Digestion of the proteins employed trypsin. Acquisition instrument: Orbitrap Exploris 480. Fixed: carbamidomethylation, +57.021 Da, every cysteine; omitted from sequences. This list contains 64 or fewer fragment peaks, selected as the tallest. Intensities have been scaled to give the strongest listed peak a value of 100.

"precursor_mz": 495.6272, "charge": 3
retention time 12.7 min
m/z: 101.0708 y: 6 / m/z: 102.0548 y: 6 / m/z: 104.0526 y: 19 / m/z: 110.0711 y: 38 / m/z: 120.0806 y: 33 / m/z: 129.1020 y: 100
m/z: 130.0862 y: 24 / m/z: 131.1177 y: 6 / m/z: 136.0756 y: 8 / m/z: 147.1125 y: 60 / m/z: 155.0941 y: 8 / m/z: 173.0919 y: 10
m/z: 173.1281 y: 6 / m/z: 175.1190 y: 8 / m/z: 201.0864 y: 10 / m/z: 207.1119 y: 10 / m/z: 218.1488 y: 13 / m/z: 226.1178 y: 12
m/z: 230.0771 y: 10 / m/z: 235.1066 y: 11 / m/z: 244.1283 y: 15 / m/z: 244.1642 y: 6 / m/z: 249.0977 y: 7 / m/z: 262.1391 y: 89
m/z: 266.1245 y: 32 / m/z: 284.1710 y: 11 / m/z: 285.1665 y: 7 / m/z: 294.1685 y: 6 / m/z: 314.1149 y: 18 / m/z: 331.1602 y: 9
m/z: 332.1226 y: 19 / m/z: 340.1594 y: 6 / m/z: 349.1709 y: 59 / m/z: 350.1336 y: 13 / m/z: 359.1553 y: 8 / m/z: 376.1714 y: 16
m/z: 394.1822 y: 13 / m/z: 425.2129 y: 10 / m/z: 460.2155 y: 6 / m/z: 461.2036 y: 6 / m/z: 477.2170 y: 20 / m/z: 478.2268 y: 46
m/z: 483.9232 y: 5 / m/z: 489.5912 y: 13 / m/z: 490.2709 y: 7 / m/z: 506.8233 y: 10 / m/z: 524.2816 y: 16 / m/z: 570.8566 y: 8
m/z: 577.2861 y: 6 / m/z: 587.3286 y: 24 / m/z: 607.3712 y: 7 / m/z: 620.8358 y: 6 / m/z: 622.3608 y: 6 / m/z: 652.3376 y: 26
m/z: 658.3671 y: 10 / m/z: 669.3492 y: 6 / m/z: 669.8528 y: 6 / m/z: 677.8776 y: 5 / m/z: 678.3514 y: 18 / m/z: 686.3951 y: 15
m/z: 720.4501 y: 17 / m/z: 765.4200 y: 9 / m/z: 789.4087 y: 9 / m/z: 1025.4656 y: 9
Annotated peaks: 175.1190: y1, 425.2129: y3, 524.2816: y4, 652.3376: y5, 765.4200: y6, 622.3608: y10^2, 686.3951: y11^2, 720.4501: b6, 677.8776: y11-NH3^2, 101.0708: imm Q, 136.0756: imm Y
Sequences that fit:
#1 IQRPPKIQVYSR (confidence 90%)
Molecular formula: C67H113N21O17
Monoisotopic mass: 1483.8623 Da
Error: -1.7 ppm
Share of listed intensity explained: 12%
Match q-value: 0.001
Residues the ladder does not order: R3-K6, Y10-S11